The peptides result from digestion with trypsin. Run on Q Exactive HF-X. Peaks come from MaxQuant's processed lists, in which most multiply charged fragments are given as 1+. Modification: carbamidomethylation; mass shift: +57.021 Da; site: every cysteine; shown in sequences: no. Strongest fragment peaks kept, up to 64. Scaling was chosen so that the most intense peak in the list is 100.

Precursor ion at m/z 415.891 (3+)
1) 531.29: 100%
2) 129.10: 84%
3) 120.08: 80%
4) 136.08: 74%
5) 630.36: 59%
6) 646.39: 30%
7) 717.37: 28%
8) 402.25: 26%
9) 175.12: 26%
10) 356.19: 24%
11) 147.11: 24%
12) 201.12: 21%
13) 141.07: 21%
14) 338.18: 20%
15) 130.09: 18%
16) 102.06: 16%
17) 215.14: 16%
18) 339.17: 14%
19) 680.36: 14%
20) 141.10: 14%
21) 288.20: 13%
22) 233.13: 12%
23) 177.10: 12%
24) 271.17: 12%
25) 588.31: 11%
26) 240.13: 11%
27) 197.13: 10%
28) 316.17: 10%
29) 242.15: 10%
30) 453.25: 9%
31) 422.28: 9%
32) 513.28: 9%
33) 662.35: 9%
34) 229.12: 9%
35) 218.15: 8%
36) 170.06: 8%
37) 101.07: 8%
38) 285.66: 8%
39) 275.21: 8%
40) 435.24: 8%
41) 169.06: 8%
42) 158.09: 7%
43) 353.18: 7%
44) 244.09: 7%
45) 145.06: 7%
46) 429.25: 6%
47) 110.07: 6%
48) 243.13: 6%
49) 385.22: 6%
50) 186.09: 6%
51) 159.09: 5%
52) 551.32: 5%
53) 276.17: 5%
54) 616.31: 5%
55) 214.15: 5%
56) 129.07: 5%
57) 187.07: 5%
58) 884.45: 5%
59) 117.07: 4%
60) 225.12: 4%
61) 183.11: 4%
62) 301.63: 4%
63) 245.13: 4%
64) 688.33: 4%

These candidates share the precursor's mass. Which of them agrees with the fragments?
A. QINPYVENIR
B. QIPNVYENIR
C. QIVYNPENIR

A, that is, QINPYVENIR. Matching the b and y ions to the spectrum gives 9 for A, 6 for B and 5 for C.

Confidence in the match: high, 99%
Fragment matches:
* 101.07 = a1
* 102.06 = E immonium
* 136.08 = Y immonium
* 158.09 = y1-NH3
* 175.12 = y1
* 201.12 = int VE-CO
* 214.15 = a2
* 225.12 = b2-NH3
* 229.12 = int VE
* 242.15 = b2
* 244.09 = int EN
* 271.17 = y2-NH3
* 288.20 = y2
* 338.18 = b3-H2O
* 339.17 = b3-NH3
* 356.19 = b3
* 385.22 = y3-NH3
* 402.25 = y3
* 435.24 = b4-H2O
* 453.25 = b4
* 513.28 = y4-H2O
* 531.29 = y4
* 588.31 = a5
* 616.31 = b5
* 630.36 = y5